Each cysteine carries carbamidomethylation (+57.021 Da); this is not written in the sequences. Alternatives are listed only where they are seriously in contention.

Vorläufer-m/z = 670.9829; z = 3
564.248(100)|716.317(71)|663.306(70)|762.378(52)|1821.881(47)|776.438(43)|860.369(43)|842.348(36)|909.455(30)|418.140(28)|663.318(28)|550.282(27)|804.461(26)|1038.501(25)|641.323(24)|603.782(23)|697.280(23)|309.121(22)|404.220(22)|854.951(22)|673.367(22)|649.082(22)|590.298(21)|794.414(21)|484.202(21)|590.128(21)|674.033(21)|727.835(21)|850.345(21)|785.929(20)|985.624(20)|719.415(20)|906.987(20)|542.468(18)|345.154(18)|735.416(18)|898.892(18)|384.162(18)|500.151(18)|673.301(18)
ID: AAESDELSGLEFVVCGAEK
Confidence in the match: strong, 90%
Elemental formula: C85H135N21O33S; Monoisotopic mass: 2009.9252 Da; Taxon: Caulobacter vibrioides
Peak labels: {"404.220": "y4", "418.140": "internal CGAE", "564.248": "y5", "663.318": "y6", "716.317": "b7", "762.378": "y7", "860.369": "b9", "909.455": "y8", "1038.501": "y9"}

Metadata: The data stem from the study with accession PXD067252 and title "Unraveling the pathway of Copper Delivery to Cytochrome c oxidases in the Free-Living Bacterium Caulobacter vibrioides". The origin of the sample is Caulobacter vibrioides NA1000. The study examines how Caulobacter vibrioides delivers copper to its aa3-type and cbb3-type cytochrome c oxidases, including the roles of the FixI ATPase, the PccA chaperone, CtaG and the outer membrane receptor TccA. Label-free proteomics compared whole-cell proteomes of wild type and Cu-trafficking or oxidase mutants, and of cells grown aerobically or microaerobically in PYE medium. The sample: strain: NA1000; material: whole cells. Cleavage enzyme: trypsin. The instrument in this experiment was timsTOF Pro.